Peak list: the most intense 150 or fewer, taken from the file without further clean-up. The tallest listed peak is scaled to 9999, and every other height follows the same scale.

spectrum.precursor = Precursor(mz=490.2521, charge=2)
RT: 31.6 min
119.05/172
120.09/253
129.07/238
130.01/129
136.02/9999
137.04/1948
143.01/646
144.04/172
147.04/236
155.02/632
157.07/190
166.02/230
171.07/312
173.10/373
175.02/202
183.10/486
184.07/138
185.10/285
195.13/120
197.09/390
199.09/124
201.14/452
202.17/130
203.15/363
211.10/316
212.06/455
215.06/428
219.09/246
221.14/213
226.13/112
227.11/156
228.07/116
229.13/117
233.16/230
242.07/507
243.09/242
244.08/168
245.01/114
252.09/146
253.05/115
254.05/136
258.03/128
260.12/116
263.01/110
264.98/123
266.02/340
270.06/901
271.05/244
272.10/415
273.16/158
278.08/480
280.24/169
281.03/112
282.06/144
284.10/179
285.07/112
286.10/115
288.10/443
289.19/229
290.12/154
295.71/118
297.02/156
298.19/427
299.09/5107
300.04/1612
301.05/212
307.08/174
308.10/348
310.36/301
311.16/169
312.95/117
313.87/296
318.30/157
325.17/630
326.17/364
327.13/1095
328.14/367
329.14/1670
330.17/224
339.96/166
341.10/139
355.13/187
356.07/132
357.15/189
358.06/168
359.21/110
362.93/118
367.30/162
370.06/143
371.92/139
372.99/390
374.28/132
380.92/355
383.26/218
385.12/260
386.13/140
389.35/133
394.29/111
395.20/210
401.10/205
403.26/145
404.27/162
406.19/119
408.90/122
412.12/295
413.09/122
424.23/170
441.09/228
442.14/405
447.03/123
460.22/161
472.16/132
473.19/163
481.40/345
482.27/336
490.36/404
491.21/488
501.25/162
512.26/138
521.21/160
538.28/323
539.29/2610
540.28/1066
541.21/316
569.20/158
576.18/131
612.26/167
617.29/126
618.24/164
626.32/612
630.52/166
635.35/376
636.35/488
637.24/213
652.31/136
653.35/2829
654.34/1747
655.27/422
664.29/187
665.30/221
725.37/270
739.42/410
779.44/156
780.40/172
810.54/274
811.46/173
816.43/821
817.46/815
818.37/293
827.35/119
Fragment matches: 155.02 = y1, 242.07 = y2, 270.06 = y5^2, 299.09 = a2, 327.13 = b2, 329.14 = y3, 441.09 = b3, 442.14 = y4, 538.28 = b4, 539.29 = y5, 540.28 = y5 13C, 635.35 = y6-H2O, 636.35 = y6-NH3, 637.24 = y6-NH3 13C, 653.35 = y6, 816.43 = y7
Proposed peptide: YYNPISSK(+8)
Confidence: 0.99
Formula: C39[13C]6H66N8[15N]2O14
Error: -0.6 ppm
Matched intensity: 30%
Bond coverage: 7 of 7
Neutral mass: 978.490 Da
Order not fixed by the main ion series: none

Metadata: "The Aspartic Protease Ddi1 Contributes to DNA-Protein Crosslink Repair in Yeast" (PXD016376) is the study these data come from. The material is from Saccharomyces cerevisiae. Conditions of this sample: material: chromatin fraction. The sample was digested using trypsin. Fragmentation was carried out by HCD, with Orbitrap Fusion as the instrument. Fragment masses are of low resolution, good to about 0.5 m/z.